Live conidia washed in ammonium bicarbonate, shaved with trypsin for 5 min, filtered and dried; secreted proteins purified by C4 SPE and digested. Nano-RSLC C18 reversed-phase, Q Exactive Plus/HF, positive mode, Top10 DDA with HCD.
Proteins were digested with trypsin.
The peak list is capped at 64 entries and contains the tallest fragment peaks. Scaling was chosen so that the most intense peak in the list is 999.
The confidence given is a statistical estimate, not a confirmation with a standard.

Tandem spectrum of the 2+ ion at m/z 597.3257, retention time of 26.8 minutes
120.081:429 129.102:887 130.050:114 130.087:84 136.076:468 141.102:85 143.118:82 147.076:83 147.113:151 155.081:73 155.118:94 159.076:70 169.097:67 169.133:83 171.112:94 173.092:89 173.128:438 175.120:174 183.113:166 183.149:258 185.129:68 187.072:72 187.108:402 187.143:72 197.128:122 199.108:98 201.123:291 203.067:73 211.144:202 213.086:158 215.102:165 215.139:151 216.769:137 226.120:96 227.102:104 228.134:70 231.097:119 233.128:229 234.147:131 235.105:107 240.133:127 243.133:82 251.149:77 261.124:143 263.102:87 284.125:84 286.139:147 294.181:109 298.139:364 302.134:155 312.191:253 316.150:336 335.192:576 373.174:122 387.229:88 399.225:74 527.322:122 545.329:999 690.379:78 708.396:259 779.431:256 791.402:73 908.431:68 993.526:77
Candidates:
1. LSDVAYPITSK (prob. 99%)
Modified residues: none; Formula: C54H88N12O18; Calculated mass: 1192.6340 Da; Precursor mass error: +2.4 ppm; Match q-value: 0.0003
Identified fragments:
129.102: y1-H2O
130.087: y1-NH3
136.076: imm(Y)
143.118: int. VA-CO
147.113: y1
171.112: int. VA
173.128: a2
183.113: b2-H2O
183.149: int. PI-CO
187.108: int. DV-CO
187.143: int. IT-CO
197.128: int. IT-H2O
201.123: b2
203.067: int. SD
211.144: int. PI
215.102: int. DV
215.139: int. IT
233.128: int. YP-CO
234.147: y2
261.124: int. YP
284.125: int. SDV-H2O
286.139: int. DVA
294.181: int. PIT-H2O
298.139: b3-H2O
302.134: int. SDV
312.191: int. PIT
316.150: b3
335.192: y3
373.174: int. SDVA
399.225: int. PITS
527.322: y5-H2O
545.329: y5
690.379: y6-H2O
708.396: y6
779.431: y7
993.526: y9